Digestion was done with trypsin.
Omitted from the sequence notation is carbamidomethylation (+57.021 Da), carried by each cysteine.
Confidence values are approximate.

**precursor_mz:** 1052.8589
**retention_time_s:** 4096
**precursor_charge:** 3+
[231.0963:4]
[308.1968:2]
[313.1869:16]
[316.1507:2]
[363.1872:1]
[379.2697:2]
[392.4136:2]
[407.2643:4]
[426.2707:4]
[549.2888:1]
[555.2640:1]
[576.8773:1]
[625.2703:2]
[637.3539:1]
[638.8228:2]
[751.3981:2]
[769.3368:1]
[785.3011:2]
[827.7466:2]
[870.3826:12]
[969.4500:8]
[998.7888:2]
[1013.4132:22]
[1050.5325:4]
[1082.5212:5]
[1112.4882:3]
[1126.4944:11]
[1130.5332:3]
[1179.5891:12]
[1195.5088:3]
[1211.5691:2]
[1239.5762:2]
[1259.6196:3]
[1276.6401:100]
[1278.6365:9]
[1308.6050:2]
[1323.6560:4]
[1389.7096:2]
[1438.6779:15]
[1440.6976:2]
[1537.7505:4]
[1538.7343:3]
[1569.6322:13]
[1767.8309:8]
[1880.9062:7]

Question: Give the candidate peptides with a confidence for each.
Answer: AQILPNHFECIDVTEIPPIVTENYSEK
Assignment confidence: 99%

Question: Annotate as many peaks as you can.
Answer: 231.0963 internal TE, 308.1968 internal IPP, 313.1869 b3, 316.1507 internal DVT, 363.1872 y3, 407.2643 internal PPIV, 426.2707 b4, 625.2703 internal PNHFE, 637.3539 internal PPIVTE, 638.8228 y11++, 769.3368 y6, 785.3011 internal PNHFEC, 870.3826 y7, 969.4500 y8, 1050.5325 b9, 1179.5891 y10, 1259.6196 y11-NH3, 1276.6401 y11, 1308.6050 y22-H2O++, 1323.6560 b11, 1438.6779 b12, 1537.7505 b13, 1767.8309 b15, 1880.9062 b16

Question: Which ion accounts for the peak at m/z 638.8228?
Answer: Identity of m/z 638.8228: y11++ - the last 11 residues (PPIVTENYSEK), charge 2+.